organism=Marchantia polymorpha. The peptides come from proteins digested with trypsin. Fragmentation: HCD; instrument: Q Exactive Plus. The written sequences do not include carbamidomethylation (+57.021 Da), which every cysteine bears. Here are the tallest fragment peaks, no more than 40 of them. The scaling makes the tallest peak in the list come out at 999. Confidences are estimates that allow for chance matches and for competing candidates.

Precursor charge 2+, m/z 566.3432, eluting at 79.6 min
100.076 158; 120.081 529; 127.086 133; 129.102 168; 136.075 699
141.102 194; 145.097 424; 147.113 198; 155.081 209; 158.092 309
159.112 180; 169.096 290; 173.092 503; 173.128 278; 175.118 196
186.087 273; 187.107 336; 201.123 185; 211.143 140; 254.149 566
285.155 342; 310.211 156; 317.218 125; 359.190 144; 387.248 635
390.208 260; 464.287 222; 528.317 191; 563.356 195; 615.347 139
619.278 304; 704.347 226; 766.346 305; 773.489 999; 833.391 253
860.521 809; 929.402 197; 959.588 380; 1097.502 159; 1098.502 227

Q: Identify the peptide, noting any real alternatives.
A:
1) ATVSPLVFAVK (confidence 99%)

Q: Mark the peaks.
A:
120.081 → imm F
129.102 → y1-H2O+
145.097 → a2+
147.113 → y1+
155.081 → b2-H2O+
159.112 → internal VS-CO
169.096 → internal VS-H2O
173.092 → b2+
173.128 → internal TV-CO
187.107 → internal VS
201.123 → internal TV
211.143 → internal PL
254.149 → b3-H2O+
310.211 → internal PLV
317.218 → y3+
359.190 → b4+
387.248 → y7++
464.287 → y4+
528.317 → internal PLVFA
563.356 → y5+
773.489 → y7+
860.521 → y8+
959.588 → y9+
Probable second peptide in the scan: NAVITVPAYFNDSQR [z=3] - y1+ 175.118, b2+ 186.087, b3+ 285.155, y3+ 390.208, y5+ 619.278, y6+ 766.346, y9+ 1097.502